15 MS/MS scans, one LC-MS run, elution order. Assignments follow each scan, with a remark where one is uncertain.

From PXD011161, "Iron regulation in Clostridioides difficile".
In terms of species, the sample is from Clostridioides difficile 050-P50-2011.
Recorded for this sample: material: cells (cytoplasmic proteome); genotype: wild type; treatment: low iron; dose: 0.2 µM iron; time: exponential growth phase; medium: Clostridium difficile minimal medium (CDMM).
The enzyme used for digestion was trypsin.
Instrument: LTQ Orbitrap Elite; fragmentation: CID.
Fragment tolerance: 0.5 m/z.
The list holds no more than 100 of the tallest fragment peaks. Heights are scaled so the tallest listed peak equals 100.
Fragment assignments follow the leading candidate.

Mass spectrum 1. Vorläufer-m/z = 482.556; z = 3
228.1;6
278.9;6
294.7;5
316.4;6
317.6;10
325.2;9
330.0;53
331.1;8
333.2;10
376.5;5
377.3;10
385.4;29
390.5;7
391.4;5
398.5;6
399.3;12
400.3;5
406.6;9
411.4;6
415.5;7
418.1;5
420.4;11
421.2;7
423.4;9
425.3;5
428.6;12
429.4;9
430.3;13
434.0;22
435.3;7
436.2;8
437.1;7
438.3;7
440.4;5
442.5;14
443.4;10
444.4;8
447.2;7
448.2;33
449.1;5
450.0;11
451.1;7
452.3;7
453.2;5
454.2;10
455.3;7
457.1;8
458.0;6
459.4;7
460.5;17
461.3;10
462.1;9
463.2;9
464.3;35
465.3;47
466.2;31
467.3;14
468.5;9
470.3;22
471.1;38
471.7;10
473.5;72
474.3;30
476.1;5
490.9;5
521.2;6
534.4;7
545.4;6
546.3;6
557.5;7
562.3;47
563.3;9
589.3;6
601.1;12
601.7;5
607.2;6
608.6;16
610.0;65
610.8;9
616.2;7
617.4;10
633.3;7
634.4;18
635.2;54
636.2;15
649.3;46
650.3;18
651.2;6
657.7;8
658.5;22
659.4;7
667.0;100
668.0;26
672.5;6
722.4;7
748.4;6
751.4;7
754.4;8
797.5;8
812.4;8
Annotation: 333.2: y3 | 448.2: y4 | 562.3: y5 | 649.3: y6 | 325.2: y6(2+) | 812.4: y7 | 406.6: y7(2+) | 464.3: y8(2+) | 610.0: y10(2+) | 667.0: y11(2+) | 228.1: b2 | 634.4: b5 | 797.5: b6 | 399.3: b6(2+) | 617.4: b5-17 | 449.1: y4+i | 563.3: y5+i
Suggested sequence: LNKYDYSNN[Deamidated]GEK (prob. 0.90); LNKYDYSN[Deamidated]NGEK (prob. 0.10)
Cleavages seen: 8 of 11
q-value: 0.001
Stretches of unproven order: K3-Y4, G10-K12

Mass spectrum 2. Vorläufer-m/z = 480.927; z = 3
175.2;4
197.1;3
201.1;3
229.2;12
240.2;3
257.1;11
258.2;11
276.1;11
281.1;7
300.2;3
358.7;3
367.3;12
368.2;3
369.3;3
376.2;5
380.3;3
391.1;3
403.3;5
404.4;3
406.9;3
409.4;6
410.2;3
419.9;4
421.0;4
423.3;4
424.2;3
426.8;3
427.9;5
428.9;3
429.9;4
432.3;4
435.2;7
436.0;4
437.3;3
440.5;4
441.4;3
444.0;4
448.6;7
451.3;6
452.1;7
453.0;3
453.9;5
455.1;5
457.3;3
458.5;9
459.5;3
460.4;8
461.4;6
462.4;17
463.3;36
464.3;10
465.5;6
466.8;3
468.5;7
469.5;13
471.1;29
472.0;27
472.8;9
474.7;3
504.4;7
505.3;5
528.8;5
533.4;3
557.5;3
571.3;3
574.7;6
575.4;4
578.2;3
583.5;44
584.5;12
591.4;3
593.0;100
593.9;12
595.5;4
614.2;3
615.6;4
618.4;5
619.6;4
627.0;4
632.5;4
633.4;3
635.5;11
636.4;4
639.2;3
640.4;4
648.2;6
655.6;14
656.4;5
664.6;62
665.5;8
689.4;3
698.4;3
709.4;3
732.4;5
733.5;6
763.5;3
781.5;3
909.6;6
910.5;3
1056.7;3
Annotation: 276.1: y2 | 391.1: y3 | 504.4: y4 | 732.4: y6 | 593.0: y10(2+) | 664.6: y11(2+) | 257.1: b2 | 709.4: b6 | 469.5: b8(2+) | 583.5: b10(2+) | 258.2: y2-18 | 460.4: b8-18(2+) | 229.2: a2 | 655.6: y11-18(2+) or y11-17(2+)
Suggested sequence: IE[Methyl]KPINNNLDEK (prob. 0.90)
Cleavages seen: 6 of 11
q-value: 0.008
Stretches of unproven order: K3-N6, E11-K12

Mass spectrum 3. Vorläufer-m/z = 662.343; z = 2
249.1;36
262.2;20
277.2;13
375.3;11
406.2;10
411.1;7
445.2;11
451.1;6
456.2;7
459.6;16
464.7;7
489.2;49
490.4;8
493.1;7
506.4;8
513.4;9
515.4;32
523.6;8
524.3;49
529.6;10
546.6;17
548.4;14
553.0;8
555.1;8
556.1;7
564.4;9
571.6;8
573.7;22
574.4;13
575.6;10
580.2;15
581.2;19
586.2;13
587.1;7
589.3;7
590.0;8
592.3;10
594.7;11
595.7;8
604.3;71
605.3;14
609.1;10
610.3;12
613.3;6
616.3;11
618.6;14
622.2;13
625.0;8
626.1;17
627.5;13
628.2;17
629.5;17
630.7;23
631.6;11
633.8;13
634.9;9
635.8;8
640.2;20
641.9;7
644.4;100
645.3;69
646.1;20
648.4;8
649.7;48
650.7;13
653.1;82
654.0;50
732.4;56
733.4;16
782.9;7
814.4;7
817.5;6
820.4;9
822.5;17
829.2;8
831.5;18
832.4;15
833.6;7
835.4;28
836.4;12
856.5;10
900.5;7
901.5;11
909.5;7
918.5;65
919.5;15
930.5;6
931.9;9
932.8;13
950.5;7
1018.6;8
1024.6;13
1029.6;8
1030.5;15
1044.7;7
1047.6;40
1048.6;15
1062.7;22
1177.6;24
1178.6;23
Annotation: 262.2: y2 | 375.3: y3 | 489.2: y4 | 604.3: y5 | 732.4: y6 | 831.5: y7 | 918.5: y8 | 1047.6: y9 | 524.3: y9(2+) | 277.2: b2 | 406.2: b3 | 493.1: b4 | 592.3: b5 | 835.4: b7 | 1062.7: b9 | 1177.6: b10 | 589.3: b10(2+) | 814.4: y7-17 | 900.5: y8-18 | 901.5: y8-17 | 1030.5: y9-17 | 574.4: b5-18 | 817.5: b7-18 | 249.1: a2 | 653.1: parent-18(2+) | 490.4: y4+i | 605.3: y5+i | 733.4: y6+i | 836.4: b7+i | 919.5: y8+i | 1048.6: y9+i
Suggested sequence: YLESVKN[Deamidated]NIDK (prob. 0.95)
Cleavages seen: 9 of 10
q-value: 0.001
Stretches of unproven order: Y1-L2

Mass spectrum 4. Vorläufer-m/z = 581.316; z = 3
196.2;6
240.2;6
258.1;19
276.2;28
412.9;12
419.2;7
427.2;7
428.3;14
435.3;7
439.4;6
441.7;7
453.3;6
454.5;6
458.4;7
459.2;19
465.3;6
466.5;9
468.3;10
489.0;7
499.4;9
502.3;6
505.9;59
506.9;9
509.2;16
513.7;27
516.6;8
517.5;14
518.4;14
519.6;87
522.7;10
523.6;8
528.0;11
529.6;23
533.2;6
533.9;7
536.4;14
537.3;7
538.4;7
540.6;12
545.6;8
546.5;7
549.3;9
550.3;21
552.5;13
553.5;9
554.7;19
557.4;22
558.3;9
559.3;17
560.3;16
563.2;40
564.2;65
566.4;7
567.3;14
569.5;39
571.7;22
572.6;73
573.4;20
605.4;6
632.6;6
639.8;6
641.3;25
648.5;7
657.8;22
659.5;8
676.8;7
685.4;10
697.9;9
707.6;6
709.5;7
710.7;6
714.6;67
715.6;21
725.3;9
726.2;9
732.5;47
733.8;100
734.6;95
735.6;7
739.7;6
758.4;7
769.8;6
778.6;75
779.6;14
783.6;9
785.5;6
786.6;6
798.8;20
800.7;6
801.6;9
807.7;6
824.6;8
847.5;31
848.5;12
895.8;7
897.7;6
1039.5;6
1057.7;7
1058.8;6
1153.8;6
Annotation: 276.2: y2 | 732.5: y6 | 847.5: y7 | 1057.7: y9 | 529.6: y9(2+) | 657.8: y11(2+) | 714.6: y12(2+) | 778.6: y13(2+) | 519.6: y13(3+) | 552.5: y14(3+) | 428.3: b4 | 557.4: b5 | 685.4: b6 | 895.8: b8 | 505.9: b9(2+) | 563.2: b10(2+) | 733.8: b13(2+) | 798.8: b14(2+) | 258.1: y2-18 | 558.3: b5+i | 848.5: y7+i
Suggested sequence: SVKIEKPIN[Deamidated]NNLDEK (prob. 0.99)
Cleavages seen: 11 of 14
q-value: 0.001
Stretches of unproven order: P7-I8, N11-D13

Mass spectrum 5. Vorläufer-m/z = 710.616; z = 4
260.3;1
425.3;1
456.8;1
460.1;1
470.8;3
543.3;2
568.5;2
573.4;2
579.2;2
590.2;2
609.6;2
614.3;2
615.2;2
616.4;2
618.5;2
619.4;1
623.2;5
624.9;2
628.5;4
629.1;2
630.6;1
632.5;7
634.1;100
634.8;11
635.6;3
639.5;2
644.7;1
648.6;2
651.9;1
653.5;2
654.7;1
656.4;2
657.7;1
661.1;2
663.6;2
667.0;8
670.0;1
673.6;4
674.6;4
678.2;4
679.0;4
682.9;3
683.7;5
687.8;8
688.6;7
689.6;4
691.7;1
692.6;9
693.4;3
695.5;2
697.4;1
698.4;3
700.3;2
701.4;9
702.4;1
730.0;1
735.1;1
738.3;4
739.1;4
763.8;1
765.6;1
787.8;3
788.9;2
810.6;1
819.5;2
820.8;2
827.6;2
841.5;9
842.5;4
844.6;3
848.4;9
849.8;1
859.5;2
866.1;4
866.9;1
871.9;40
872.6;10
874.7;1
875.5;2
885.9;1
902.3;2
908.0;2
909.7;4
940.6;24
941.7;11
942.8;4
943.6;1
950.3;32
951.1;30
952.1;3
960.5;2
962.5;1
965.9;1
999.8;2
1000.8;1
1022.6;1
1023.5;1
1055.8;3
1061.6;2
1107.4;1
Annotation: 616.4: y5 | 859.5: y7 | 787.8: y13(2+) | 950.3: y16(2+) | 848.4: y22(3+) | 871.9: y23(3+) | 841.5: b8 | 940.6: b9 | 470.8: b9(2+) | 682.9: b13(2+) | 941.7: b9+i
Suggested sequence: ILASNKDVVPNNVEEN[Deamidated]NEQDKVEIK (prob. 0.45); ILASNKDVVPNNVEENN[Deamidated]EQDKVEIK (prob. 0.35); ILASNKDVVPNN[Deamidated]VEENNEQDKVEIK (prob. 0.05); ILASNKDVVPN[Deamidated]NVEENNEQDKVEIK (prob. 0.05)

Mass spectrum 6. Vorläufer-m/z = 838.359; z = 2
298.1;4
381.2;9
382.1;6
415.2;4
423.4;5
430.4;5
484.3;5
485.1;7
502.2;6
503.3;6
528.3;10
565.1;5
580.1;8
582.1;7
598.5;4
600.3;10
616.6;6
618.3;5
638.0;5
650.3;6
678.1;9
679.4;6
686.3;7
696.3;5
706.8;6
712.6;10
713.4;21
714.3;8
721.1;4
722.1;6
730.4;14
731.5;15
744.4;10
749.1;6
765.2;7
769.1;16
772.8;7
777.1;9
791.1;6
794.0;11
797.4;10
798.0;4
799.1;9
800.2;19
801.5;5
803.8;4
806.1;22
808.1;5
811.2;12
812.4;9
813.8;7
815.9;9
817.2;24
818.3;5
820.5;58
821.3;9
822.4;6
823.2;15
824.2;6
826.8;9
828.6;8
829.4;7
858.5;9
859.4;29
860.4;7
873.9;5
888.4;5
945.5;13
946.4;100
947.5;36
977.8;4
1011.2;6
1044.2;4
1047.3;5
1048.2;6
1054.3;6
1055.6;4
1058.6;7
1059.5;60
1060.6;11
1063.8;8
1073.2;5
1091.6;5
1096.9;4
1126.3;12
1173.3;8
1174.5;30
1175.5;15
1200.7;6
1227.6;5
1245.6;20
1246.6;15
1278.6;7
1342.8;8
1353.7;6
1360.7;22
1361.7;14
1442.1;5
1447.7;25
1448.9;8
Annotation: 381.2: y3 | 528.3: y4 | 744.4: y6 | 859.4: y7 | 946.4: y8 | 1059.5: y9 | 1174.5: y10 | 1245.6: y11 | 1360.7: y12 | 1447.7: y13 | 502.2: b5 | 730.4: b7 | 817.2: b8 | 1227.6: y11-18 | 298.1: b3-18 | 484.3: b5-18 | 485.1: b5-17 | 600.3: b6-17 | 713.4: b7-17 | 800.2: b8-17 | 1278.6: b12-17 | 714.3: b7-17+i | 818.3: b8+i | 860.4: y7+i | 947.5: y8+i | 1060.6: y9+i | 1175.5: y10+i | 1246.6: y11+i | 1361.7: y12+i | 1448.9: y13+i
Suggested sequence: NNSDADLSN[Deamidated]DTFYAK (prob. 0.95)
Cleavages seen: 10 of 14
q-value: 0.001
Stretches of unproven order: D10-T11, Y13-K15

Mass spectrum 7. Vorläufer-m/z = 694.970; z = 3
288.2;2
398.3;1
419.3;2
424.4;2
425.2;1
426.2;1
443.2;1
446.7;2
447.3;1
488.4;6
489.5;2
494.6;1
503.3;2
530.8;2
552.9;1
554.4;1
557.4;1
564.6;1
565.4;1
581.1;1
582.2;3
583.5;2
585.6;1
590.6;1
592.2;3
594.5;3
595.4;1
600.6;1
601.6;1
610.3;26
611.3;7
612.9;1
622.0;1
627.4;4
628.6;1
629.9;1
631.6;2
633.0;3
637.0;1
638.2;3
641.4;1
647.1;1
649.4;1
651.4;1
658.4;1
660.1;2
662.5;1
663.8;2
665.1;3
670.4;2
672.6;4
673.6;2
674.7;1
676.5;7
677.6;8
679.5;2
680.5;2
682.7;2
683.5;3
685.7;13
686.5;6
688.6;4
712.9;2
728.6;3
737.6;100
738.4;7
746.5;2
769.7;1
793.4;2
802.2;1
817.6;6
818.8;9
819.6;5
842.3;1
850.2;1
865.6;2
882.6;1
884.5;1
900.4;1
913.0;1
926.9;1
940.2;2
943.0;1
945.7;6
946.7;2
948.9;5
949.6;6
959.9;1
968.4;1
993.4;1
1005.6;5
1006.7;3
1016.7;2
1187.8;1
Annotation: 737.6: y14(2+) | 818.8: y15(2+) | 948.9: y17(2+) | 610.3: b5 | 592.2: b5-18 | 530.8: b10-18(2+) | 611.3: b5+i
Suggested sequence: GEPYYPGTNVGN[Deamidated]SYGYSEK (prob. 0.95)
Cleavages seen: 3 of 18
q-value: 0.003
Stretches of unproven order: G1-E2, P3-Y4, P6-K19

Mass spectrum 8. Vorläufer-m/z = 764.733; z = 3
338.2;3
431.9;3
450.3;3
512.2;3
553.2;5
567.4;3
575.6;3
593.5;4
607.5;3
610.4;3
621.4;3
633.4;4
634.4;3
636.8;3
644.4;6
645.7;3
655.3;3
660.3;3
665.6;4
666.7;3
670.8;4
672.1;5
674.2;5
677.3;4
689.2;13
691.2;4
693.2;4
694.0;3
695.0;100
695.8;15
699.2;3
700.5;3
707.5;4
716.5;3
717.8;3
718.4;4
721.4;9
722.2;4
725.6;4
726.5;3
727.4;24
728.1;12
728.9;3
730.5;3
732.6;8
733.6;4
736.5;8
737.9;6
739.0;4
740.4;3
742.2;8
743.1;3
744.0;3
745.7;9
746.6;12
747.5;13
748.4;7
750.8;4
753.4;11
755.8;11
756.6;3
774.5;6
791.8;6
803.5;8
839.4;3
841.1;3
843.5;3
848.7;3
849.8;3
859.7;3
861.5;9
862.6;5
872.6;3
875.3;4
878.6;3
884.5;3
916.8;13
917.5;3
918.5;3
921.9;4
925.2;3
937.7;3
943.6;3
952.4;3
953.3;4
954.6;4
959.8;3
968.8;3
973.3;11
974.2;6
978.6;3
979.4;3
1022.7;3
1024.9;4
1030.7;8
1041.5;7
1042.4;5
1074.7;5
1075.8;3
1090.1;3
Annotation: 450.3: y4 | 677.3: y7 | 774.5: y8 | 861.5: y9 | 745.7: y15(2+) | 916.8: y18(2+) | 973.3: y19(2+) | 695.0: y20(3+) | 727.4: y21(3+) | 803.5: b7 | 1074.7: b10 | 862.6: y9+i | 1075.8: b10+i
Suggested sequence: IPHLNLN[Deamidated]GTINDKSPAGVSESK (prob. 0.80); IPHLNLNGTIN[Deamidated]DKSPAGVSESK (prob. 0.10)

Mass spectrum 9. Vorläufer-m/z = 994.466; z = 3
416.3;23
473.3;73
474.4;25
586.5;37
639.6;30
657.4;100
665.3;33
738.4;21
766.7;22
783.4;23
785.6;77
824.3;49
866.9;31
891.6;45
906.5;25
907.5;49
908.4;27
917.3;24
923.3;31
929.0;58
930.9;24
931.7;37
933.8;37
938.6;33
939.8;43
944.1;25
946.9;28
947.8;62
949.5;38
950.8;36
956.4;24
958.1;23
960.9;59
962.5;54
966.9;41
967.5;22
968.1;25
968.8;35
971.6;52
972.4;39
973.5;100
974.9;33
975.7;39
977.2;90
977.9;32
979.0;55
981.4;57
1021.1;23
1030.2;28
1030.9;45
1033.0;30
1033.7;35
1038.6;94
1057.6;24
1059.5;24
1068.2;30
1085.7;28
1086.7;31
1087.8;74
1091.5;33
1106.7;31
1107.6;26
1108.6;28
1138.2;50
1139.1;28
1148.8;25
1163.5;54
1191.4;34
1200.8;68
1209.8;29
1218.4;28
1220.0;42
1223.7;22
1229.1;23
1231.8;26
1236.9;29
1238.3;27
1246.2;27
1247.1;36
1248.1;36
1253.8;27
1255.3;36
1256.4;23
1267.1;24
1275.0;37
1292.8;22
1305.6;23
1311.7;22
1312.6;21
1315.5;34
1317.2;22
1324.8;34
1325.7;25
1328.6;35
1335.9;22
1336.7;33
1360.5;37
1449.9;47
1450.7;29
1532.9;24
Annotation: 416.3: y4 | 473.3: y5 | 586.5: y6 | 657.4: y7 | 785.6: y8 | 971.6: y9 | 1086.7: y10 | 1200.8: y11 | 1328.6: y12 | 738.4: y13(2+) | 1532.9: y14 | 981.4: y18(2+) | 1038.6: y19(2+) | 1220.0: y22(2+) | 956.4: y26(3+) | 906.5: b8 | 1336.7: b12 | 891.6: b16(2+) | 1255.3: b22(2+) | 639.6: y7-18 | 1311.7: y12-17 | 1246.2: b22-18(2+) | 474.4: y5+i
Suggested sequence: DKNGQYTVNSNN[Deamidated]LGM[Oxidation]QNDWQALGVAAR (prob. 0.25); DKNGQYTVNSN[Deamidated]NLGM[Oxidation]QNDWQALGVAAR (prob. 0.25); DKNGQYTVN[Deamidated]SNNLGM[Oxidation]QNDWQALGVAAR (prob. 0.25); DKN[Deamidated]GQYTVNSNNLGM[Oxidation]QNDWQALGVAAR (prob. 0.10)

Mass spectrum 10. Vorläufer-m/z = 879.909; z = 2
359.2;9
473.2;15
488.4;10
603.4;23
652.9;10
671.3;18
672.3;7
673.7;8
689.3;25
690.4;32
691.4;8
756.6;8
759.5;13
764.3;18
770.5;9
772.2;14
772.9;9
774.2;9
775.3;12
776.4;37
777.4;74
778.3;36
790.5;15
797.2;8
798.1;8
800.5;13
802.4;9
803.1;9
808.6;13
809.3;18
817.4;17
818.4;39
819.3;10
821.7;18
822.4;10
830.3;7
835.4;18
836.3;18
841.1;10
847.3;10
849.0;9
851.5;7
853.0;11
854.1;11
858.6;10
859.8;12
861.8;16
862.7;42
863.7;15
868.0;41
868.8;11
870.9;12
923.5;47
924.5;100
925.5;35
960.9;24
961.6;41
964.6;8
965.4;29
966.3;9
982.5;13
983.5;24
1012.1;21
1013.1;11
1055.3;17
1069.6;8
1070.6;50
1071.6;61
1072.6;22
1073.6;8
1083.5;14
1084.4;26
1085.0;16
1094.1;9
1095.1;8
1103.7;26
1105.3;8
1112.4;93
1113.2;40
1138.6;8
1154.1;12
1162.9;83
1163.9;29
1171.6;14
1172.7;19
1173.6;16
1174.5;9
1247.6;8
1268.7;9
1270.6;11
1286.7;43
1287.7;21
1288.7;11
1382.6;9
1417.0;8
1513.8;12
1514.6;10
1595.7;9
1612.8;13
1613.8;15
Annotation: 359.2: y3 | 488.4: y4 | 603.4: y5 | 690.4: y6 | 777.4: y7 | 924.5: y8 | 1071.6: y9 | 1172.7: y10 | 1286.7: y11 | 772.9: y13(2+) | 830.3: y14(2+) | 473.2: b4 | 835.4: b7 | 982.5: b8 | 1069.6: b9 | 1513.8: b13 | 1612.8: b14 | 1268.7: y11-18 | 671.3: b6-17 | 817.4: b7-18 | 964.6: b8-18 | 965.4: b8-17 | 1382.6: b12-18 | 870.9: parent-18(2+) | 691.4: y6+i | 778.3: y7+i | 925.5: y8+i | 966.3: b8-17+i | 1072.6: y9+i | 1173.6: y10+i | 1287.7: y11+i | 1514.6: b13+i | 1613.8: b14+i
Suggested sequence: VDEENTFFSSN[Deamidated]EIVK (prob. 0.95)
Cleavages seen: 13 of 14
Stretches of unproven order: none

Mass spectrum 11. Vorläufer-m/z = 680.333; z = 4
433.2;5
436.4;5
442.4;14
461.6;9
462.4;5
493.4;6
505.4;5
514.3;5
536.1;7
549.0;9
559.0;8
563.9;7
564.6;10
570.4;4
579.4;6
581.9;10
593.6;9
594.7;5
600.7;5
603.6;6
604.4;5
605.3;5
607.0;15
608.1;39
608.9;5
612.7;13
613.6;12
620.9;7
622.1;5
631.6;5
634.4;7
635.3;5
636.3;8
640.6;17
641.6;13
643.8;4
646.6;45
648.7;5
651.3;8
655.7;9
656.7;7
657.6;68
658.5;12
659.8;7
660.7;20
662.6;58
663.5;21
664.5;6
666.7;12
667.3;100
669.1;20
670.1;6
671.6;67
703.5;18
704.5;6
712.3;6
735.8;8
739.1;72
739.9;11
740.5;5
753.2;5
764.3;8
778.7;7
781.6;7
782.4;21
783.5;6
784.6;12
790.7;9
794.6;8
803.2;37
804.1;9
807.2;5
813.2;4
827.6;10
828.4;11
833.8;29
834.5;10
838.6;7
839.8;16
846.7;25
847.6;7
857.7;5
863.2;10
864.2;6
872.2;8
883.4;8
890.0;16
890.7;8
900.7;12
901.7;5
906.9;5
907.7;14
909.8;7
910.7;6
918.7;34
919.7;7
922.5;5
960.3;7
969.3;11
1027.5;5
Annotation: 604.4: y5 | 608.1: y11(2+) | 657.6: y12(2+) | 739.1: y13(2+) | 803.2: y14(2+) | 846.7: y15(2+) | 890.0: y16(2+) | 918.7: y17(2+) | 969.3: y18(2+) | 646.6: y18(3+) | 782.4: b7 | 883.4: b8 | 1027.5: b10 | 703.5: y6 or b13(2+) | 783.5: b7+i
Suggested sequence: TTM[Oxidation]FN[Deamidated]GLTGSSQYVGNWPGVTVEKK (prob. 0.95)
Cleavages seen: 9 of 24
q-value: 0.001
Stretches of unproven order: T1-L7, G15-V20, T21-K25

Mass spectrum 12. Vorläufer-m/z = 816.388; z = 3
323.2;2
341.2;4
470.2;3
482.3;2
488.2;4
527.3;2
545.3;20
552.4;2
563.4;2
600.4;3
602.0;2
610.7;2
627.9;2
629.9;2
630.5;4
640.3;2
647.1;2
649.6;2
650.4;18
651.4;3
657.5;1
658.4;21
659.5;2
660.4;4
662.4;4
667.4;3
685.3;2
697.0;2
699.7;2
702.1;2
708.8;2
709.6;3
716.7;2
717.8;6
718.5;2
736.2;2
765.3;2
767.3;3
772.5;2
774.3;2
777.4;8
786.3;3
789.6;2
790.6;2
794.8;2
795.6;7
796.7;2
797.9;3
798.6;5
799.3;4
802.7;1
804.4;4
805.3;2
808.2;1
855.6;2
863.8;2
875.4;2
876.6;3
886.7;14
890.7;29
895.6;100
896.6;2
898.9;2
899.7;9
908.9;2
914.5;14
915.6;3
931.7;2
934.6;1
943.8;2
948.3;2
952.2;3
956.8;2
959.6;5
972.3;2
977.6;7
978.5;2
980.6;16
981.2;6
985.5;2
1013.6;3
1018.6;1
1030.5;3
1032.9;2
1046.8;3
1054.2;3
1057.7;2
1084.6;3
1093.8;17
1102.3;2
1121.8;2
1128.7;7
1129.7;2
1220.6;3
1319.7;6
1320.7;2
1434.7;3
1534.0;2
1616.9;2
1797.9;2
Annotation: 650.4: y6 | 914.5: y8 | 1013.6: y9 | 1128.7: y10 | 895.6: y16(2+) | 952.2: y17(2+) | 980.6: y18(2+) | 1054.2: y19(2+) | 341.2: b4 | 488.2: b5 | 545.3: b6 | 658.4: b7 | 1220.6: b12 | 1319.7: b13 | 660.4: b13(2+) | 1434.7: b14 | 1797.9: b17 | 899.7: b17(2+) | 1093.8: b21(2+) | 886.7: y16-18(2+) | 470.2: b5-18 | 890.7: b17-18(2+) | 1084.6: b21-18(2+) | 659.5: b7+i | 915.6: y8+i | 1129.7: y10+i | 1320.7: b13+i
Suggested sequence: EN[Ammonia-loss]GGFGIPTNHIVDVTYPAGYDK (prob. 0.65)

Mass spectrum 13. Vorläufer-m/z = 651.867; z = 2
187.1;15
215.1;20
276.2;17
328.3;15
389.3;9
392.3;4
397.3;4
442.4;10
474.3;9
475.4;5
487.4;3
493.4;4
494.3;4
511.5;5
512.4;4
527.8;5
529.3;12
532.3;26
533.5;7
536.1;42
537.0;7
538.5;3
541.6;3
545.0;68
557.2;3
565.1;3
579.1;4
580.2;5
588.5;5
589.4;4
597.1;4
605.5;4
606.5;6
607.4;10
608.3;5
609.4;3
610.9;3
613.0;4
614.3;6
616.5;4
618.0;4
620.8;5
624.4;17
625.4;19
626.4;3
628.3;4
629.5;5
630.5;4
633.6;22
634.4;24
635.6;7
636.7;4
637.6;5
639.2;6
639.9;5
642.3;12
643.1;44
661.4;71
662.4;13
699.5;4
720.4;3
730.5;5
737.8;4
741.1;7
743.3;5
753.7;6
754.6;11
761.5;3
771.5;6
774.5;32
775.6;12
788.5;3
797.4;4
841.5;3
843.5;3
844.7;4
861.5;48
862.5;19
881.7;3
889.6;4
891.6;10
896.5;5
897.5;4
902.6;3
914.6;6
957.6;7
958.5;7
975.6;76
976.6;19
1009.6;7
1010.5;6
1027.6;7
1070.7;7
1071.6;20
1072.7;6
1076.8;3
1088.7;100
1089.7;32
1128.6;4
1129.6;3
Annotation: 276.2: y2 | 389.3: y3 | 532.3: y4 | 661.4: y5 | 774.5: y6 | 861.5: y7 | 975.6: y8 | 1088.7: y9 | 545.0: y9(2+) | 215.1: b2 | 328.3: b3 | 442.4: b4 | 529.3: b5 | 642.3: b6 | 771.5: b7 | 914.6: b8 | 1027.6: b9 | 1128.6: b10 | 843.5: y7-18 | 957.6: y8-18 | 958.5: y8-17 | 1070.7: y9-18 | 1071.6: y9-17 | 624.4: b6-18 | 625.4: b6-17 | 896.5: b8-18 | 1009.6: b9-18 | 187.1: a2 | 643.1: parent-18(2+) | 533.5: y4+i | 626.4: b6-17+i | 662.4: y5+i | 775.6: y6+i | 862.5: y7+i | 976.6: y8+i | 1072.7: y9-17+i | 1089.7: y9+i | 1129.6: b10+i
Suggested sequence: TILNSIEE[Methyl]ITR (prob. 0.90)
Cleavages seen: 9 of 10
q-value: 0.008
Stretches of unproven order: T1-I2

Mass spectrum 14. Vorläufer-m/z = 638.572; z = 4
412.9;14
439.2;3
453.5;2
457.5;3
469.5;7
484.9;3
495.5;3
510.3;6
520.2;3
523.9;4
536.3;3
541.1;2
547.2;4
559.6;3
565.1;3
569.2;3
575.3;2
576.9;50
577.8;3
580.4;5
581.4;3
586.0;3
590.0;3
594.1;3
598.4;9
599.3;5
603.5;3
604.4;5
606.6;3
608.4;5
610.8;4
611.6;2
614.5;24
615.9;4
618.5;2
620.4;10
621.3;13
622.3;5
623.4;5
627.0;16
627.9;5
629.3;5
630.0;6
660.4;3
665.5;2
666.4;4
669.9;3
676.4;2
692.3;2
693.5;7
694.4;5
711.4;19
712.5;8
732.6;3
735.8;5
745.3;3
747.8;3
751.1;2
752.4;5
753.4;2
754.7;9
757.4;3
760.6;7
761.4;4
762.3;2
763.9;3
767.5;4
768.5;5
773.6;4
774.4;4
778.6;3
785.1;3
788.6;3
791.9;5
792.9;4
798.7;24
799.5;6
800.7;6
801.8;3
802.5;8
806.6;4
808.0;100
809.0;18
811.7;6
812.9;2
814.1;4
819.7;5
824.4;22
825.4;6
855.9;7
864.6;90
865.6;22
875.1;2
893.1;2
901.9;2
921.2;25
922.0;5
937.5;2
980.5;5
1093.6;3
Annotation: 808.0: y13(2+) | 864.6: y14(2+) | 576.9: y14(3+) | 921.2: y15(2+) | 614.5: y15(3+) | 798.7: y20(3+) | 598.4: b6 | 711.4: b7 | 824.4: b8 | 412.9: b8(2+) | 937.5: b9 | 712.5: b7+i | 825.4: b8+i
Suggested sequence: SANPDLIIIN[Deamidated]GRQEDFYEQLSK (prob. 0.90); SANPDLIIINGRQ[Deamidated]EDFYEQLSK (prob. 0.10)
Cleavages seen: 5 of 21
Stretches of unproven order: S1-A2, N3-L6, N10-K22

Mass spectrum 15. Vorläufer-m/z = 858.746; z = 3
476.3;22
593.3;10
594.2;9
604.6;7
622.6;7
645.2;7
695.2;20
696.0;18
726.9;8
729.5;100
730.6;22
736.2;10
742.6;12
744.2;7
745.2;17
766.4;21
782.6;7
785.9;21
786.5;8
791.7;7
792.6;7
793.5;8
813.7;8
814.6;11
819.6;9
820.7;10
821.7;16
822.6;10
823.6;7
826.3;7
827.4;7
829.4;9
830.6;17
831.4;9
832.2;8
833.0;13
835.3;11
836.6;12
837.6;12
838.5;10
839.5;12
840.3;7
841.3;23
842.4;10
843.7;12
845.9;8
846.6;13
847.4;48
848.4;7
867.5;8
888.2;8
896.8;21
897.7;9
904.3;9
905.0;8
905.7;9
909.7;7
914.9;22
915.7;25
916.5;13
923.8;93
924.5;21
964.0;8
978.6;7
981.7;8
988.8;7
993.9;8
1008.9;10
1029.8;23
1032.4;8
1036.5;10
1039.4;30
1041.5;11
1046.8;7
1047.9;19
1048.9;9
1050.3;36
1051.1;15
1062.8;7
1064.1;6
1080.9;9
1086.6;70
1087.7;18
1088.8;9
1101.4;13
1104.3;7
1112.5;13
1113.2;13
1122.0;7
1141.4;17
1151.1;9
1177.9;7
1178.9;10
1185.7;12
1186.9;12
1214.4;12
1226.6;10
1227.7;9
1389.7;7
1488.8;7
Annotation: 476.3: y4 | 729.5: y7 | 915.7: y8 | 1086.6: y10 | 1185.7: y11 | 593.3: y11(2+) | 782.6: y14(2+) | 826.3: y15(2+) | 905.0: y17(2+) | 1047.9: y20(2+) | 766.4: b7 | 867.5: b8 | 924.5: b9 | 1226.6: b12 | 1389.7: b13 | 1488.8: b14 | 745.2: b14(2+) | 830.6: b16(2+) | 923.8: b17(2+) | 1050.3: b20(2+) | 839.5: a8 | 730.6: y7+i | 916.5: y8+i | 1087.7: y10+i | 1227.7: b12+i
Suggested sequence: TTMFN[Deamidated]GLTGSSQYVGNWPGVTVEK (prob. 0.90)
Cleavages seen: 11 of 23
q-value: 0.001
Stretches of unproven order: T1-F4, N5-L7, S11-Q12, G15-N16, P18-V20, T21-K24